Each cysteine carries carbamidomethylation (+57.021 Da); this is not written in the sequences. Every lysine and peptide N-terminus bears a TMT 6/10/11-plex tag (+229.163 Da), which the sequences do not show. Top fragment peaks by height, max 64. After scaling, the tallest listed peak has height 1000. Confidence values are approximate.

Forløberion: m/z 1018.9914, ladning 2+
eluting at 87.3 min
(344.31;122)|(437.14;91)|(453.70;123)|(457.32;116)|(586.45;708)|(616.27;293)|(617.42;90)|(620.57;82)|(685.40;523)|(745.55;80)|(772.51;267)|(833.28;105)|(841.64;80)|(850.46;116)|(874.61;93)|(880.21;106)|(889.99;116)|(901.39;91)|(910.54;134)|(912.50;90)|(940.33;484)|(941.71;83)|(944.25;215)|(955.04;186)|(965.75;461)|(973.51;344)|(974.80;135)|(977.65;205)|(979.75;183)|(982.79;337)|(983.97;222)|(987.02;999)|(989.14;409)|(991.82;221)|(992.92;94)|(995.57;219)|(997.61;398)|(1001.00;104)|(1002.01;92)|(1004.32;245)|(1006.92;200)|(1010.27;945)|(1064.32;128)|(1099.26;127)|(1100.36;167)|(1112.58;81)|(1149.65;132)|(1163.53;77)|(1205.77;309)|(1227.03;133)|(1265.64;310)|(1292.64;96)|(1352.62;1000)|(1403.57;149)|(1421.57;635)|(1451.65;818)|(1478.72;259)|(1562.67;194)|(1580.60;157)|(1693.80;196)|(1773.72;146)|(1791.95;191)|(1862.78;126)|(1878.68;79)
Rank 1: NLEVSSCVSSEGPSEAR, almost certain, 99%
Calculated monoisotopic mass: 2035.9683 Da
Cleavages seen: 11 of 16
Protein: 182 kDa tankyrase-1-binding protein (Tnks1bp1, P58871)
Position in protein: 1162-1178
Protein's organism: Mus musculus
Precursor neutral mass: 2035.968 Da
Order not fixed by the main ion series: S6-S9, P13-E15
Assignments:
ion	m/z
b(1)	344.31
b(2)	457.32
b(3)	586.45
y(6)	616.27
y(6) isotope	617.42
b(4)	685.40
y(7)	745.55
b(5)	772.51
b(6)-H2O	841.64
y(9)-H2O	901.39
precursor-H2O++	1010.27
b(9)	1205.77
y(12)	1265.64
b(10)	1292.64
y(13)	1352.62
b(11)-H2O	1403.57
b(11)	1421.57
y(14)	1451.65
b(12)	1478.72
y(15)-H2O	1562.67
y(15)	1580.60
y(16)	1693.80
b(15)-H2O	1773.72
b(15)	1791.95
b(16)	1862.78

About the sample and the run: The sample was obtained from Mus musculus. The sample was digested using trypsin. Which fragmentation method? CID. The fragment scans are low resolution (about ±0.5 m/z).